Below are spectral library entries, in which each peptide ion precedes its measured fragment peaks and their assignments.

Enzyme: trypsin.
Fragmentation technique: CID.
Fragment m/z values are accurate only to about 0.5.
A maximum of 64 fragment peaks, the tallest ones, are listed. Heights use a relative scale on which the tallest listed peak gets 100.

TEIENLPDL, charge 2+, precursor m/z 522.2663
add_peak(213.21, 7) [b2-H2O]
add_peak(231.17, 4) [b2]
add_peak(247.17, 4) [y2]
add_peak(325.46, 1)
add_peak(326.21, 6)
add_peak(344.18, 97) [y3 or b3]
add_peak(345.27, 1)
add_peak(374.22, 2)
add_peak(390.18, 2)
add_peak(413.29, 1)
add_peak(429.04, 1)
add_peak(435.97, 2)
add_peak(443.59, 2)
add_peak(445.46, 2)
add_peak(448.47, 1)
add_peak(455.37, 2)
add_peak(457.22, 31) [y4]
add_peak(458.33, 2) [y4 M+1]
add_peak(462.23, 1)
add_peak(464.43, 2)
add_peak(473.26, 13) [b4]
add_peak(474.14, 1) [b4 M+1]
add_peak(476.18, 2)
add_peak(477.93, 3)
add_peak(490.54, 2)
add_peak(491.48, 3)
add_peak(494.36, 2)
add_peak(499.58, 5)
add_peak(500.54, 1)
add_peak(504.45, 18)
add_peak(505.23, 2)
add_peak(507.52, 2)
add_peak(513.18, 30) [parent-H2O(2+)]
add_peak(513.84, 8)
add_peak(514.69, 2)
add_peak(554.33, 2) [y5-NH3]
add_peak(569.24, 3) [b5-H2O]
add_peak(570.41, 3)
add_peak(571.34, 11) [y5]
add_peak(586.15, 1)
add_peak(587.26, 20) [b5]
add_peak(605.54, 2)
add_peak(641.40, 2)
add_peak(644.47, 1)
add_peak(652.36, 3)
add_peak(658.53, 1)
add_peak(665.53, 1)
add_peak(670.08, 2)
add_peak(672.42, 2) [a6]
add_peak(682.42, 11) [b6-H2O or y6-H2O]
add_peak(683.36, 24) [b6-NH3 or y6-NH3]
add_peak(699.20, 1)
add_peak(700.35, 100) [y6]
add_peak(701.44, 6) [y6 M+1]
add_peak(721.80, 1)
add_peak(726.58, 2)
add_peak(731.64, 2)
add_peak(780.50, 2) [b7-NH3]
add_peak(796.45, 1)
add_peak(797.45, 3) [b7]
add_peak(813.53, 4) [y7]
add_peak(895.57, 2) [b8-NH3]
add_peak(912.47, 19) [b8]
add_peak(913.56, 9) [b8 M+1]
Assignment confidence: secure, 99%

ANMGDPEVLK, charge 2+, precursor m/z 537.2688
add_peak(169.01, 4) [b2-NH3]
add_peak(185.97, 21) [b2]
add_peak(224.13, 2)
add_peak(260.20, 6) [y2]
add_peak(272.10, 5)
add_peak(280.98, 22)
add_peak(281.98, 27)
add_peak(299.01, 3) [b3-H2O]
add_peak(300.06, 4) [b3-NH3]
add_peak(304.06, 3)
add_peak(312.15, 4)
add_peak(317.06, 10) [b3]
add_peak(329.11, 3)
add_peak(357.20, 7) [b4-NH3]
add_peak(359.32, 5) [y3]
add_peak(374.07, 5) [b4]
add_peak(416.08, 5)
add_peak(426.15, 3)
add_peak(427.97, 3)
add_peak(442.41, 4)
add_peak(444.59, 14) [y8(2+)]
add_peak(445.31, 4)
add_peak(449.41, 4)
add_peak(451.51, 4)
add_peak(454.02, 5)
add_peak(460.27, 2)
add_peak(461.98, 3)
add_peak(463.05, 3)
add_peak(470.55, 3)
add_peak(471.26, 5) [y4-NH3]
add_peak(472.09, 22) [b5-NH3]
add_peak(473.02, 5) [b5-NH3 M+1]
add_peak(484.32, 6)
add_peak(488.32, 4) [y4]
add_peak(489.11, 19) [b5]
add_peak(492.30, 5)
add_peak(493.11, 5)
add_peak(493.87, 4)
add_peak(501.71, 20) [y9(2+)]
add_peak(502.60, 5)
add_peak(504.01, 49)
add_peak(504.99, 5)
add_peak(506.41, 6)
add_peak(509.38, 3)
add_peak(514.95, 6)
add_peak(515.79, 6)
add_peak(519.37, 35)
add_peak(520.10, 24)
add_peak(520.98, 4)
add_peak(528.33, 61) [parent-H2O(2+)]
add_peak(529.22, 6)
add_peak(585.29, 68) [y5]
add_peak(586.33, 10) [y5 M+1]
add_peak(700.37, 28) [y6]
add_peak(701.41, 4) [y6 M+1]
add_peak(720.67, 4)
add_peak(757.34, 100) [y7]
add_peak(758.46, 14) [y7 M+1]
add_peak(797.26, 7) [b8-NH3]
add_peak(814.09, 6)
add_peak(888.41, 67) [y8]
add_peak(889.41, 11) [y8 M+1]
add_peak(910.35, 8) [b9-NH3]
add_peak(927.46, 5) [b9]
Assignment confidence: secure, 99%